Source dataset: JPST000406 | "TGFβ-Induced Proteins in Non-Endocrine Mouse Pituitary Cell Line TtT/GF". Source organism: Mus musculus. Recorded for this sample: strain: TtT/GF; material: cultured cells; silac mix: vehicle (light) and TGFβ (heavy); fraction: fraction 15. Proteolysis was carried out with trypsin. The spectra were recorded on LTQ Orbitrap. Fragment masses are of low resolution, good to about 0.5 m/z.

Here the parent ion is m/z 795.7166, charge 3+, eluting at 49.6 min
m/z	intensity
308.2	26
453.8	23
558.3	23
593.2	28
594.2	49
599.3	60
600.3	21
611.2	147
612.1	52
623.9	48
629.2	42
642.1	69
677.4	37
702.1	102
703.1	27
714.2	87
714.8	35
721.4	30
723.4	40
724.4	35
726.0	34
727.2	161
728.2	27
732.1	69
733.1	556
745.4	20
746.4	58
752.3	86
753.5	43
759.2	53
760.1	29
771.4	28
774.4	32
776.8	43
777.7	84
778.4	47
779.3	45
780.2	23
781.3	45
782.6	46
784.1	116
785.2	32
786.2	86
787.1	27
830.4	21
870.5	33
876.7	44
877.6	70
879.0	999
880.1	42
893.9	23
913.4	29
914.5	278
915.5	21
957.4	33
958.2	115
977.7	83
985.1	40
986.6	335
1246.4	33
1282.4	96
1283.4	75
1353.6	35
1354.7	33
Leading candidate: MGPQGSAPAPSSAPLNHGEPSSFR(+6) - 0.90
Modified residues: a heavy SILAC label on R24; Mass error: +0.2 ppm; Matched intensity: 49%; Protein match: RNA polymerase II subunit A C-terminal domain phosphatase (Ctdp1, Q7TSG2); Organism: Mus musculus
Fragment matches: 558.3: b_6 | 599.3: y_5 | 600.3: y_5+i | 611.2: b_7-H2O | 612.1: b_7-H2O+i | 629.2: b_7 | 727.2: y_22-H2O^3 | 752.3: y_23^3 | 786.2: y_15-H2O^2 or y_15-NH3^2 | 830.4: y_16^2 | 879.0: y_17^2 | 893.9: b_19^2 | 914.5: y_18^2 | 958.2: y_19^2 | 977.7: y_20-H2O^2 or b_21-NH3^2 | 986.6: y_20^2